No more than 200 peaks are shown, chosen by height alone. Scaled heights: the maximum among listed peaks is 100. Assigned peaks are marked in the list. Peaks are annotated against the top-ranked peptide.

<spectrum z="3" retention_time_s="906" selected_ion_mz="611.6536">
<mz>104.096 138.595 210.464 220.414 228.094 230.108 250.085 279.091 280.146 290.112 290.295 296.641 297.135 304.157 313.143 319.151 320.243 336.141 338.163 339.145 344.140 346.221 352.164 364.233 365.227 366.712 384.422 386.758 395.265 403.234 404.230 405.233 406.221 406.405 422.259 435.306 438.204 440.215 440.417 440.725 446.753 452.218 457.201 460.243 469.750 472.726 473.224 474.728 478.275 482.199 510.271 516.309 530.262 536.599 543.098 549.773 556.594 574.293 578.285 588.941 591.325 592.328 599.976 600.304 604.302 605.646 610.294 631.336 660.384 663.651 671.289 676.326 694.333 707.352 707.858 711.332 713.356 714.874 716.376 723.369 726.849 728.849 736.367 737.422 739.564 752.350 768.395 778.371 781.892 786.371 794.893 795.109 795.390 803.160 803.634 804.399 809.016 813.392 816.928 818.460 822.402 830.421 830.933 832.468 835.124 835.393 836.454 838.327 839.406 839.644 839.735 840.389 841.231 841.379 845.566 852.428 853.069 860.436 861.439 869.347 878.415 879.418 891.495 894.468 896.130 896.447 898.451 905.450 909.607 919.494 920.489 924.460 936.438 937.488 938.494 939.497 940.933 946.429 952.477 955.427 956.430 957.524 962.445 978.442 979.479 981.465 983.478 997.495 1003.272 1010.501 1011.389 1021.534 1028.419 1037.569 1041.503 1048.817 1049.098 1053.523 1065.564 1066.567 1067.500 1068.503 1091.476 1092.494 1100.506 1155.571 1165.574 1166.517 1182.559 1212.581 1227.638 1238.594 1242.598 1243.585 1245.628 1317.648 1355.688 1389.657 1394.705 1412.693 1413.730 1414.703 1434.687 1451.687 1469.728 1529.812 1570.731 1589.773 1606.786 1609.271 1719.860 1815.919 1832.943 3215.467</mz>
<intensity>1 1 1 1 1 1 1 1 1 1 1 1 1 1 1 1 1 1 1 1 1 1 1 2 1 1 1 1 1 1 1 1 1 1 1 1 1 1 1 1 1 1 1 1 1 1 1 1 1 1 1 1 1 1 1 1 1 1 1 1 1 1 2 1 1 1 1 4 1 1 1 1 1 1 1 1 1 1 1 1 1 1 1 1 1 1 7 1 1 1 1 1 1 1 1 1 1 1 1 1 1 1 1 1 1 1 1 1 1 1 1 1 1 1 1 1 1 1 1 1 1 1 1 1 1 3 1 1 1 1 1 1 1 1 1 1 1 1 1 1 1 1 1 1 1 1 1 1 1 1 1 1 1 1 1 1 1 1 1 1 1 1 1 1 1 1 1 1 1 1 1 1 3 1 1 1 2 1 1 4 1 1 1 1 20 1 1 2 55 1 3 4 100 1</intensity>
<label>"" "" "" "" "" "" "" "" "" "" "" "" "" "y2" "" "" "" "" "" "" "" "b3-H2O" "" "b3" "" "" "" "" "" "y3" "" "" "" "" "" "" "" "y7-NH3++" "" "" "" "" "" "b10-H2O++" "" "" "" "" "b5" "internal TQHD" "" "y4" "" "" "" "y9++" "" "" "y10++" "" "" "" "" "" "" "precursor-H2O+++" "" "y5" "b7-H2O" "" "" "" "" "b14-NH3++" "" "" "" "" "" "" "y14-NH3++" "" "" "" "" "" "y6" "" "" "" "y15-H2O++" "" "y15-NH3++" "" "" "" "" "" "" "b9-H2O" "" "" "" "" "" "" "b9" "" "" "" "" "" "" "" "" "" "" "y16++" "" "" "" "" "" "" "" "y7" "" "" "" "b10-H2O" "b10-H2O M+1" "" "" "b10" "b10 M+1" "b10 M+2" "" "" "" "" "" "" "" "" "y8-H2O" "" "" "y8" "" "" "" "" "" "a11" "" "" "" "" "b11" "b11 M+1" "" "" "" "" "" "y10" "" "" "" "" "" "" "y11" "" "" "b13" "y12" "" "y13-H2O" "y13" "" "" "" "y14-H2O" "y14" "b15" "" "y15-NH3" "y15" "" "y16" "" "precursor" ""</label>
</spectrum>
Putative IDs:
  LIHGGLSGTTQHDLVER [99%]
Calculated monoisotopic mass: 1831.9541 Da | Error: -8.2 ppm | Matched intensity: 85% | Bonds covered: 15 of 16 | Protein: Plasma membrane ATPase (PDIGIT_LOCUS4221, A0A9W4U9B9) | Species: Periconia digitata | Order taken from the database: E16-R17

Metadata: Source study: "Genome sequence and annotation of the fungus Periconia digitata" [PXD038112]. organism=Periconia digitata. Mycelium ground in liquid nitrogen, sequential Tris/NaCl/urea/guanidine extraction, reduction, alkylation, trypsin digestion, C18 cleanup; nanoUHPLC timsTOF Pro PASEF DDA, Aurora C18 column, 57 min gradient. Sample details: strain: Y3 (CNCM I-4278); material: mycelium. Enzyme used for proteolysis: trypsin. MS used: timsTOF Pro.